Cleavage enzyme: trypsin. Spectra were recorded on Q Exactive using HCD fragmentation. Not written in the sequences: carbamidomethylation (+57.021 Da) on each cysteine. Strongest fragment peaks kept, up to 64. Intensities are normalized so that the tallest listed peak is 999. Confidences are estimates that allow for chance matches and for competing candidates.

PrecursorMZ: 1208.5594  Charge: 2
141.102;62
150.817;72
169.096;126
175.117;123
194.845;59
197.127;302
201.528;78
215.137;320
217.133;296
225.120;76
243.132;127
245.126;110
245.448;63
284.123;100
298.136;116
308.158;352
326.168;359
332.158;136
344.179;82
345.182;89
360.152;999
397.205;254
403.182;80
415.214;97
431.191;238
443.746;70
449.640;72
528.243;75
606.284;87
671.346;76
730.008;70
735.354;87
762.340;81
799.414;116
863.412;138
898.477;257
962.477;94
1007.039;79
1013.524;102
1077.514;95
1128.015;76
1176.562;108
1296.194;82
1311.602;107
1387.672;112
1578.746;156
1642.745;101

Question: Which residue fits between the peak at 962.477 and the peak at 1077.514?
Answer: The residue mass of aspartate (D) is 115.027, which matches the gap of 115.037.

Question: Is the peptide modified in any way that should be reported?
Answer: The answer is yes: oxidation on M20.

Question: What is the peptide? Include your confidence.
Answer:
1. EITAPFDPAYAYDVGAWNIM(ox)R, secure

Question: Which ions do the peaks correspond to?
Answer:
175.117,y1
215.137,a2
225.120,b2-H2O
243.132,b2
284.123,int DPA
326.168,b3-H2O
332.158,int PAY
344.179,b3
360.152,int PFD
397.205,b4-H2O
415.214,b4
431.191,int APFD
528.243,int PFDPA
735.354,y5
799.414,y7-CH4SO
863.412,y7
898.477,y8-CH4SO
962.477,y8
1077.514,y9
1176.562,y10-CH4SO
1311.602,y11
1578.746,y14-CH4SO
1642.745,y14

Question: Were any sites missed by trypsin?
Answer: Zero missed sites.

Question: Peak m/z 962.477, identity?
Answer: Ion y8 is the peak at m/z 962.477: the last 8 residues (VGAWNIMR), charge 1+.